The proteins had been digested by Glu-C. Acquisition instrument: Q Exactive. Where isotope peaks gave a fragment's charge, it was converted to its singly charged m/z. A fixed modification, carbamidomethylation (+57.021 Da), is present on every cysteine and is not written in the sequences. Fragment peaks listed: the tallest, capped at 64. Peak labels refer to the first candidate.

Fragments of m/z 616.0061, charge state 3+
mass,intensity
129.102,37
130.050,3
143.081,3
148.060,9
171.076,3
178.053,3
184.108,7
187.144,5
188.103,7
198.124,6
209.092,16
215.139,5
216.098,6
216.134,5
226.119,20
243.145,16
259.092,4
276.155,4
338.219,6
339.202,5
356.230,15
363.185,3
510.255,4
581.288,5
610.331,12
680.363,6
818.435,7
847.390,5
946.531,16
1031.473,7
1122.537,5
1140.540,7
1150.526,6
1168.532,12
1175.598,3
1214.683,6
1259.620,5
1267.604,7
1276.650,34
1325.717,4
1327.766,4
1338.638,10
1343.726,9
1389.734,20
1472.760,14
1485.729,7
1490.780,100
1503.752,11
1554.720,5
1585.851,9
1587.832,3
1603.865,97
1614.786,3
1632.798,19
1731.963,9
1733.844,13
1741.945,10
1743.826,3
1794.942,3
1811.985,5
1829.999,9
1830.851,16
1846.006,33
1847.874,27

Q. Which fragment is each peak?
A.
| m/z | ion |
|---|---|
| 130.050 | y1-H2O |
| 148.060 | y1 |
| 187.144 | int IT-CO |
| 188.103 | int TN-CO |
| 198.124 | int SK-H2O |
| 215.139 | int IT |
| 216.098 | int TN |
| 216.134 | int SK |
| 226.119 | b2-NH3 |
| 243.145 | b2 |
| 259.092 | y2-H2O |
| 338.219 | b3-H2O |
| 339.202 | b3-NH3 |
| 356.230 | b3 |
| 610.331 | precursor-NH3+++ |
| 818.435 | y7 |
| 946.531 | y8 |
| 1175.598 | y10 |
| 1259.620 | y11-NH3 |
| 1276.650 | y11 |
| 1389.734 | y12 |
| 1472.760 | y13-H2O |
| 1490.780 | y13 |
| 1585.851 | y14-H2O |
| 1603.865 | y14 |
| 1731.963 | y15 |
| 1846.006 | precursor |

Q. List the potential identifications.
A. NKITITNDKGRLSKEE
Certainty: high

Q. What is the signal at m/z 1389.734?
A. The ion y12 accounts for m/z 1389.734: the last 12 residues (ITNDKGRLSKEE), charge 1+.

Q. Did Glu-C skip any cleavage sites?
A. 1, namely after E15.